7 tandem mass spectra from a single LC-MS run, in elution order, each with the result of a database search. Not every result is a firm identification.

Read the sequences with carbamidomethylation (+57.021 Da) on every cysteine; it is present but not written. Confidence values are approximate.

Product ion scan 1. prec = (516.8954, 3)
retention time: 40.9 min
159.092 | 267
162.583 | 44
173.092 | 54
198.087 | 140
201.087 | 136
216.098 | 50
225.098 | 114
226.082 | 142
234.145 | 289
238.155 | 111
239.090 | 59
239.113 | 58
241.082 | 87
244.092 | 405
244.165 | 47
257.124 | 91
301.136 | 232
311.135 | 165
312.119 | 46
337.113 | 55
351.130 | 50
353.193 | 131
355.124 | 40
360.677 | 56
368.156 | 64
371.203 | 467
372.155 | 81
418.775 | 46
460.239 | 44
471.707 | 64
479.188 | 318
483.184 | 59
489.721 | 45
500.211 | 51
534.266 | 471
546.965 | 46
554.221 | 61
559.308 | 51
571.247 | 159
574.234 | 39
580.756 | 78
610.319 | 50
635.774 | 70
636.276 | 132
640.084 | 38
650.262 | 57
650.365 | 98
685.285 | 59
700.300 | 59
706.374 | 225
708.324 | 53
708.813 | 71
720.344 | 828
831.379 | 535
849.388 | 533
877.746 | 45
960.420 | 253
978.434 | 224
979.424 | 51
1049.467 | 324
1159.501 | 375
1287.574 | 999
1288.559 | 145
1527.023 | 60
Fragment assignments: {"y2": 234.145, "y3": 371.203, "y4": 534.266, "y5": 720.344, "y5(2+)": 360.677, "y6": 849.388, "y7": 978.434, "y7(2+)": 489.721, "y8": 1049.467, "b2": 244.092, "b3": 372.155, "b4": 500.211, "b5": 571.247, "y3-18": 353.193, "y6-18": 831.379, "y7-18": 960.420, "y9-17(2+)": 580.756, "y10-18": 1287.574, "y10-17": 1288.559, "y11-18(2+)": 708.324, "y11-17(2+)": 708.813, "b2-18": 226.082, "b3-17": 355.124, "b4-17": 483.184, "b5-17": 554.221, "a2": 216.098, "AE-28 internal": 173.092, "AE internal": 201.087, "HS internal": 225.098, "QQ internal": 257.124, "immonium W": 159.092}
Best candidate: N[+0.9840]QQQAEEWYHSK, probability 90% / NQ[+0.9840]QQAEEWYHSK, probability 10%
Share of listed intensity explained: 70%
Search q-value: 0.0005
Source protein: Low molecular weight neuronal intermediate filament (neff1, A0A6P6MXY0)
Order taken from the database: N1-Q2, S11-K12

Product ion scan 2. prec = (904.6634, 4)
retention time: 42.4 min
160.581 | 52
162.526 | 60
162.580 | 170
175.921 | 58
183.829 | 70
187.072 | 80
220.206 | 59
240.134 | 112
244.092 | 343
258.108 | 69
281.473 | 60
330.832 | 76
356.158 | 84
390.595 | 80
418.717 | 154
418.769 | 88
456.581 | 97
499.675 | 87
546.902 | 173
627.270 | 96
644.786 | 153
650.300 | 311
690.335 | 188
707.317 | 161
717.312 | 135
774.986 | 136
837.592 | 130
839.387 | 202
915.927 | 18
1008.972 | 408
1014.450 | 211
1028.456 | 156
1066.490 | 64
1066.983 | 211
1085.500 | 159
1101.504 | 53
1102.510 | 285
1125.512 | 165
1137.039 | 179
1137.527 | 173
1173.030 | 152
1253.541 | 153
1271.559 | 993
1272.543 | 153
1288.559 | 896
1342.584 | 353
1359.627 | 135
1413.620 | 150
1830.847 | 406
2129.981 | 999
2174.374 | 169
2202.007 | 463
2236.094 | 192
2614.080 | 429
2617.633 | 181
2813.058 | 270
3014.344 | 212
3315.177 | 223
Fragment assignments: {"y6": 690.335, "y11": 1288.559, "y11(2+)": 644.786, "y12": 1359.627, "y16": 1830.847, "y16(2+)": 915.927, "y20": 2202.007, "y20(2+)": 1101.504, "b2": 244.092, "y11-17": 1271.559, "y12-17": 1342.584, "APA internal": 240.134, "EAG internal": 258.108}
Best candidate: DQETSQPAEAGEAPADGQTIEKAPENEEASQEQK isolated at M+3, probability 55%

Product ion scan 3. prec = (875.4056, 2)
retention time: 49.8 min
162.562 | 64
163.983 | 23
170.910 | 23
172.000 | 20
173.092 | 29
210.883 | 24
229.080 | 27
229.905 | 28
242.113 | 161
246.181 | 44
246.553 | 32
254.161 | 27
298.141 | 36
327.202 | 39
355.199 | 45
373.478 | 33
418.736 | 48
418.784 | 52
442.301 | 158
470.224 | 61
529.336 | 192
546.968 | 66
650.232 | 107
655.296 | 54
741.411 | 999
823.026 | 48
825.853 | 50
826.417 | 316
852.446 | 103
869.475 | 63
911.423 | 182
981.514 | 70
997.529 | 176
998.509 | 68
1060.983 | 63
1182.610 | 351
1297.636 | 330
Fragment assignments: {"y2": 246.181, "y4": 442.301, "y5": 529.336, "y7": 741.411, "y8": 869.475, "y9": 997.529, "y11": 1182.610, "y12": 1297.636, "b2": 173.092, "y8-17": 852.446, "b3-98": 242.113, "b4-98": 355.199, "b5-98": 470.224, "b9-98": 911.423, "precursor-98(2+)": 826.417}
Best candidate: TAS[+79.9663]IN[+0.9840]GQQQPDSPVVK, probability 90%
Share of listed intensity explained: 76%
Source protein: Protein 4.1 (LOC113119165, A0A6P6RFG0)
Order taken from the database: T1-A2, S3-I4, G6-Q7, P10-D11, P13-V14, V15-K16

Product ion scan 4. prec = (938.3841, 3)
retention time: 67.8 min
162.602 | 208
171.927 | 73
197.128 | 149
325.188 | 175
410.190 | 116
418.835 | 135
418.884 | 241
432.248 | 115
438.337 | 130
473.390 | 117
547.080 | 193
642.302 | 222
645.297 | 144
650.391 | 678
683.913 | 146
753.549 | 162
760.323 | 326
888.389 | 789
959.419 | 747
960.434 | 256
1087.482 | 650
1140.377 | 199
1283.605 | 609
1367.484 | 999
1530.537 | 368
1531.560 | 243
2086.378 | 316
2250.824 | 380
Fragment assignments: {"y5": 645.297, "y6": 760.323, "y7": 888.389, "y8": 959.419, "y9": 1087.482, "y11": 1283.605, "y11(2+)": 642.302, "b11": 1367.484, "b12": 1530.537, "PV internal": 197.128, "PVQ internal": 325.188}
Best candidate: TRFEEEDDDDDYPVQAQDGSYYR, probability 90%
Share of listed intensity explained: 58%
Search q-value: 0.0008
Termini: one end was not made by the enzyme
Order taken from the database: T1-D11, P13-V14, G19-R23

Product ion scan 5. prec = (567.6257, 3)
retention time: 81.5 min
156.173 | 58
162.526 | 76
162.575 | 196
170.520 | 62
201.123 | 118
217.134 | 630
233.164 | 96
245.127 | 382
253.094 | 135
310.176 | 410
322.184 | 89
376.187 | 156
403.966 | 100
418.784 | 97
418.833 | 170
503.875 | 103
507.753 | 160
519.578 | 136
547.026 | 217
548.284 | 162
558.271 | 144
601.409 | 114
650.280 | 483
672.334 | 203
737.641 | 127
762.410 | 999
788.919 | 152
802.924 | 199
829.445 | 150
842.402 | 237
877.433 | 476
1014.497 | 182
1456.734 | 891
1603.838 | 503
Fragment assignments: {"y2": 310.176, "y7": 762.410, "y8": 877.433, "y9": 1014.497, "y9(2+)": 507.753, "y10(2+)": 558.271, "y12(2+)": 672.334, "y13": 1456.734, "y14": 1603.838, "b2": 245.127, "a2": 217.134, "HD internal": 253.094, "FLD internal": 376.187}
Best candidate: PFLDITHDPNAAVYK, probability 99%
Share of listed intensity explained: 63%
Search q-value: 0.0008
Source protein: PH and SEC7 domain-containing protein 1-like isoform X1 (LOC113053975, A0A6P6KUM2)
Termini: one end was not made by the enzyme
Order taken from the database: D4-I5, P9-V13, Y14-K15

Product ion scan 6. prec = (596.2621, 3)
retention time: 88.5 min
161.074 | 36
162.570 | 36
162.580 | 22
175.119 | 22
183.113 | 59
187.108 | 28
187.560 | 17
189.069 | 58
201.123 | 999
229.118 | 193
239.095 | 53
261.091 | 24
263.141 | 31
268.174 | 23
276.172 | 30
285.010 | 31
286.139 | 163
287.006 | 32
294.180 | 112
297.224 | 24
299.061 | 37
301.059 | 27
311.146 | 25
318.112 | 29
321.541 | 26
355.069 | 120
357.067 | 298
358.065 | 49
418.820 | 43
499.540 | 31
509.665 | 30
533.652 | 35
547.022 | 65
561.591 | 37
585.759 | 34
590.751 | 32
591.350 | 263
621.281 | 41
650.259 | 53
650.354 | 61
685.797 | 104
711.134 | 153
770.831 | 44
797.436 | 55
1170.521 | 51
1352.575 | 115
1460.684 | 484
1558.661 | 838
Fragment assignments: {"y2": 294.180, "y5": 591.350, "y10": 1170.521, "y10(2+)": 585.759, "y11(2+)": 621.281, "y12(2+)": 685.797, "y14": 1558.661, "b2": 229.118, "b3": 286.139, "y2-18": 276.172, "y7-98": 797.436, "y12-18": 1352.575, "y14-98": 1460.684, "y14-18(2+)": 770.831, "a2": 201.123, "GM-28 internal": 161.074, "GM internal": 189.069, "ME internal": 261.091, "GME internal": 318.112}
Best candidate: DLGMEATSSHS[+79.9663]PSLFK, probability 75% / DLGMEATS[+79.9663]SHSPSLFK, probability 5% / DLGMEATSS[+79.9663]HSPSLFK, probability 5%

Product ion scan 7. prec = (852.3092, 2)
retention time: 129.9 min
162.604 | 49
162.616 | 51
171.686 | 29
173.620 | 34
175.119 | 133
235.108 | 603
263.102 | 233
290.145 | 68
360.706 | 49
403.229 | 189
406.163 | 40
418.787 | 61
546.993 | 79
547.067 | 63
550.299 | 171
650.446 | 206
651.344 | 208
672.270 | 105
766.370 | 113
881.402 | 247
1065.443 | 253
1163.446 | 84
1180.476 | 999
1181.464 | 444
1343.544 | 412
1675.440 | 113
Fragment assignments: {"y1": 175.119, "y2": 290.145, "y3": 403.229, "y4": 550.299, "y5": 651.344, "y6": 766.370, "y7": 881.402, "b2": 263.102, "y9-98": 1065.443, "y10-98": 1180.476, "y11-98": 1343.544, "y11-98(2+)": 672.270, "a2": 235.108}
Best candidate: DFYDS[+79.9663]DDDTFLDR, probability 99%
Share of listed intensity explained: 74%
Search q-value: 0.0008
Termini: one end was not made by the enzyme
Order taken from the database: D1-F2, Y3-D6

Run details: The origin of the sample is Carassius carassius. Experimental condition: material: brain; extract: phosphopeptides (TiO2 enrichment). Proteolytic enzyme: trypsin. The mass spectrometer used for acquisition was Q Exactive.